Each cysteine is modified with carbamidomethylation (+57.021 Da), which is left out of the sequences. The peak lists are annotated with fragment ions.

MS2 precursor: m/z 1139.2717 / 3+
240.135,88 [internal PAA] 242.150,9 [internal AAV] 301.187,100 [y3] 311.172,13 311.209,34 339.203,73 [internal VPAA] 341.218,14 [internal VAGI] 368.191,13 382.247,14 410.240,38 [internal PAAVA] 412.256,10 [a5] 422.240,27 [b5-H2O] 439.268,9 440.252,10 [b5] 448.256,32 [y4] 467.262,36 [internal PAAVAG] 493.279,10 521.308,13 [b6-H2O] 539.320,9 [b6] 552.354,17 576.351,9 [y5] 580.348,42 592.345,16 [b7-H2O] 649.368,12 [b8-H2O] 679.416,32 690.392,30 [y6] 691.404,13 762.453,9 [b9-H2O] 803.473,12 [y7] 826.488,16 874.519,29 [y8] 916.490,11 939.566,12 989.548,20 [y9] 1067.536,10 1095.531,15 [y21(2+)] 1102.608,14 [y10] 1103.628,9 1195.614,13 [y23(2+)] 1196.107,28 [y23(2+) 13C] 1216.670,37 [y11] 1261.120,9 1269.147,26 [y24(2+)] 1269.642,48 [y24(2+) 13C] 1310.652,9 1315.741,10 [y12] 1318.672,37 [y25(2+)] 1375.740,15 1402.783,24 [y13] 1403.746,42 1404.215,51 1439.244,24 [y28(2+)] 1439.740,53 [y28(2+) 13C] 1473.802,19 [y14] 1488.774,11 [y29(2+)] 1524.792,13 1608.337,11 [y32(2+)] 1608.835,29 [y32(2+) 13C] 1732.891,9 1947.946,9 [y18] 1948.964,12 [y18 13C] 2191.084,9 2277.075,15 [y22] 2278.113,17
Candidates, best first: {"TVPAAVAGIVFLSGGQSEEEASVNLDAINKFPGK": "99%"}
PTMs: none; Elemental formula: C152H243N39O50; Theoretical neutral mass: 3414.7671 Da; Error: +7.7 ppm; Share of listed intensity explained: 70%; Bond coverage: 21 of 33; Measured neutral mass: 3414.793 Da; Residues the ladder does not order: T1-V2, P3-A5, A7-I9, G14-Q16, S17-E20, P32-K34

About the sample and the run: Protease for the digest: trypsin. The peptides were measured on Q Exactive HF.